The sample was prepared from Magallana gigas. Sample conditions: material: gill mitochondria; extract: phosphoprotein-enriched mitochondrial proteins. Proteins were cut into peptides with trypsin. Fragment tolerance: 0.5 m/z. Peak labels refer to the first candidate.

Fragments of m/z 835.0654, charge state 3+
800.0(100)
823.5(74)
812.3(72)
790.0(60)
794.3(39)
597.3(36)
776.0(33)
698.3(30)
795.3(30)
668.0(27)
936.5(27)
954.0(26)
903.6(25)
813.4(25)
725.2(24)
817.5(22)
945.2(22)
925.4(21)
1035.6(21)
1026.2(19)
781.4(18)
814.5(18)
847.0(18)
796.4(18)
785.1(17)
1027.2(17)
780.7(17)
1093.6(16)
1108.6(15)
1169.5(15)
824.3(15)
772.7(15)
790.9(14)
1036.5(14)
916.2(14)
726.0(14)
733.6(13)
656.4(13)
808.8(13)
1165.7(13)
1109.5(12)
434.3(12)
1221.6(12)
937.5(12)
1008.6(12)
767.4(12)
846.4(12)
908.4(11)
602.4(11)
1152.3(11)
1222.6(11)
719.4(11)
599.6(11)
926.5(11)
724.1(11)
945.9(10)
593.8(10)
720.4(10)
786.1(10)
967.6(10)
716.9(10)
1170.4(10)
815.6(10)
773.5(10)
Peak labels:
m/z 434.3: y4
m/z 597.3: y5
m/z 698.3: y6
m/z 812.3: y7
m/z 925.4: y8
m/z 1169.5: y10
m/z 967.6: y16^2
m/z 1108.6: b10
m/z 1221.6: b11
m/z 668.0: b12^2
m/z 790.0: b14^2
m/z 846.4: b15^2
m/z 903.6: b16^2
m/z 954.0: b17^2
m/z 1035.6: b18^2
m/z 794.3: y7-H2O
m/z 908.4: y8-NH3
m/z 813.4: y7 iso1
m/z 926.5: y8 iso1
m/z 1109.5: b10 iso1
m/z 1170.4: y10 iso1
m/z 1222.6: b11 iso1
Candidates, best first: {"GLNDGLNHWTIIDELNTYDSGR": "fairly confident"}
Molecular formula: C108H163N31O38; Calculated monoisotopic mass: 2502.1775 Da; Mass error: -1.3 ppm; Matched intensity: 40%; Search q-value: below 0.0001; Measured neutral mass: 2502.174 Da; Residues the ladder does not order: G1-L6, N7-T10, D13-E14, D19-R22